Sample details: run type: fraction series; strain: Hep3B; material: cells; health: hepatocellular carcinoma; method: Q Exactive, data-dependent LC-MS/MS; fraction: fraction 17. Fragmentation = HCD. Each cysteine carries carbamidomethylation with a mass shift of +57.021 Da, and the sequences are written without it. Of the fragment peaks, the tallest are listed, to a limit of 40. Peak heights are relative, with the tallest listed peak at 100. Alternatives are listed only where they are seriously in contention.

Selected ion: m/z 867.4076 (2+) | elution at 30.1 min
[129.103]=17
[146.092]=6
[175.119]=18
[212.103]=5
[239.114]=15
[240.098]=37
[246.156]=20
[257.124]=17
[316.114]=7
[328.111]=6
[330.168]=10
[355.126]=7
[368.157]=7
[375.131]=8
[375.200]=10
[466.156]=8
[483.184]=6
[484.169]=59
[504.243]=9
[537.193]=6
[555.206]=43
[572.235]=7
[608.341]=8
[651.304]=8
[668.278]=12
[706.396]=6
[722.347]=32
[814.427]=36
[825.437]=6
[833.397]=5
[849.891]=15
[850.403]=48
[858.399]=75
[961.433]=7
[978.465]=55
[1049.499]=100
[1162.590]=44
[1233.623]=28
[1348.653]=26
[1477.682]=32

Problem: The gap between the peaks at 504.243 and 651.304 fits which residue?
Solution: Spacing 147.061 -> phenylalanine (F), residue mass 147.068.

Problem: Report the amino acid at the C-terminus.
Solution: The residue is arginine (R).

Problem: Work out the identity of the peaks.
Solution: 1049.499 [y(9)]; 858.399 [precursor-H2O 2+]; 484.169 [b(4)-NH3]; 978.465 [y(8)]; 850.403 [y(7)]; 1162.590 [y(10)]; 555.206 [b(5)-NH3]; 240.098 [b(2)-NH3]; 722.347 [y(6)]; 1477.682 [y(13)]; 1233.623 [y(11)]; 1348.653 [y(12)]; 246.156 [y(2)]; 175.119 [y(1)]; 257.124 [b(2)]; 239.114 [b(2)-H2O]; 375.200 [y(3)]; 504.243 [y(4)]; 651.304 [y(5)]; 316.114 [EDA internal]; 961.433 [y(8)-NH3]; 572.235 [b(5)]; 368.157 [b(3)-H2O]; 483.184 [b(4)-H2O]

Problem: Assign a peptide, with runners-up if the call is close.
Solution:
  QQEDALAQQAFEEAR (confident, 99%)

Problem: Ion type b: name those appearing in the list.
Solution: b2 and b5.

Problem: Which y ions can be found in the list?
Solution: y1, y2, y3, y4, y5, y6, y7, y8, y9, y10, y11, y12 and y13.

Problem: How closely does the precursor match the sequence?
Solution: Taking 867.4081 as the calculated m/z, the error equals -0.6 ppm.

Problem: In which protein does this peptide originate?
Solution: Core-binding factor subunit beta (CBFB, Q13951), residues 133 to 147.